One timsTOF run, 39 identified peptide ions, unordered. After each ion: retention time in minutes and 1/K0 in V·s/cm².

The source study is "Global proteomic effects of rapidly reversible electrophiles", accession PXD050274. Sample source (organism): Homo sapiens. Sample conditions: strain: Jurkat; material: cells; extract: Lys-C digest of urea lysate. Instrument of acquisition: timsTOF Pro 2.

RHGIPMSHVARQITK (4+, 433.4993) RT 16.7 min; 1/K0 = 0.727
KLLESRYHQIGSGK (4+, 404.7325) RT 17.2 min; 1/K0 = 0.780
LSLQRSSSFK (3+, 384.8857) RT 21.3 min; 1/K0 = 0.712
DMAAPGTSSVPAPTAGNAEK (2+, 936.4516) RT 24.9 min; 1/K0 = 1.094
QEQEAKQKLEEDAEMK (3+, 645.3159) RT 19.3 min; 1/K0 = 0.915
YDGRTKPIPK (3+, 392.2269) RT 13.6 min; 1/K0 = 0.726
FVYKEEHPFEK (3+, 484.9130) RT 21.8 min; 1/K0 = 0.809
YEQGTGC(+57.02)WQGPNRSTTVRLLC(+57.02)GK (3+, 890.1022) RT 28.3 min; 1/K0 = 0.988
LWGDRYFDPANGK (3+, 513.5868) RT 31.7 min; 1/K0 = 0.810
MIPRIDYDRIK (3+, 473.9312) RT 26.7 min; 1/K0 = 0.756
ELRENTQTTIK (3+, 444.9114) RT 16.5 min; 1/K0 = 0.746
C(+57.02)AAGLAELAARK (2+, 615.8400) RT 24.8 min; 1/K0 = 0.958
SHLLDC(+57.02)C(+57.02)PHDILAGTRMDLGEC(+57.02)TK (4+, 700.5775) RT 32.3 min; 1/K0 = 0.969
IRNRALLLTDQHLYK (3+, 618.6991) RT 25.0 min; 1/K0 = 0.875
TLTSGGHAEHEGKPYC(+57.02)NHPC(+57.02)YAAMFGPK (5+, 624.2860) RT 23.7 min; 1/K0 = 0.975
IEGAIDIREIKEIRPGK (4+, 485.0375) RT 29.3 min; 1/K0 = 0.801
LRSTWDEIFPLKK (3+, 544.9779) RT 34.5 min; 1/K0 = 0.841
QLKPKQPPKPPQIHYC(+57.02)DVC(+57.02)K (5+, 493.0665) RT 21.5 min; 1/K0 = 0.841
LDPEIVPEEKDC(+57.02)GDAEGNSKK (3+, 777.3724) RT 22.9 min; 1/K0 = 0.978
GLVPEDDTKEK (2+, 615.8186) RT 18.8 min; 1/K0 = 0.937
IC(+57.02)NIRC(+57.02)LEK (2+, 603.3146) RT 21.1 min; 1/K0 = 0.918
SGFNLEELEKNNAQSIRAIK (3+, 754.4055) RT 33.5 min; 1/K0 = 1.016
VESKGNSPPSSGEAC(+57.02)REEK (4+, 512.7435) RT 12.2 min; 1/K0 = 0.827
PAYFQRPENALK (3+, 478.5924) RT 24.9 min; 1/K0 = 0.817
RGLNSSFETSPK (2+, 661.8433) RT 20.0 min; 1/K0 = 0.988
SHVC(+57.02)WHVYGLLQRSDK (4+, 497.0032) RT 28.4 min; 1/K0 = 0.808
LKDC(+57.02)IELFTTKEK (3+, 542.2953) RT 27.8 min; 1/K0 = 0.849
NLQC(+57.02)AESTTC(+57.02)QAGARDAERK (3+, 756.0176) RT 17.0 min; 1/K0 = 0.918
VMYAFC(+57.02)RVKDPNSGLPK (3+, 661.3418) RT 27.1 min; 1/K0 = 0.908
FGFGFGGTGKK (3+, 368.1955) RT 28.7 min; 1/K0 = 0.718
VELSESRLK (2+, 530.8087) RT 19.8 min; 1/K0 = 0.904
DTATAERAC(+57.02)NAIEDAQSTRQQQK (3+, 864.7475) RT 23.0 min; 1/K0 = 1.078
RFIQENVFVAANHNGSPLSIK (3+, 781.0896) RT 32.6 min; 1/K0 = 1.061
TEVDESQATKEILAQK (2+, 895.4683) RT 26.7 min; 1/K0 = 1.176
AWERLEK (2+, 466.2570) RT 19.3 min; 1/K0 = 0.833
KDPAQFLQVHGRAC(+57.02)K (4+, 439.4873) RT 21.1 min; 1/K0 = 0.760
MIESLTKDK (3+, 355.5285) RT 19.4 min; 1/K0 = 0.735
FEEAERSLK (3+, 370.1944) RT 17.6 min; 1/K0 = 0.722
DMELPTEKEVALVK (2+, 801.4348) RT 32.8 min; 1/K0 = 1.112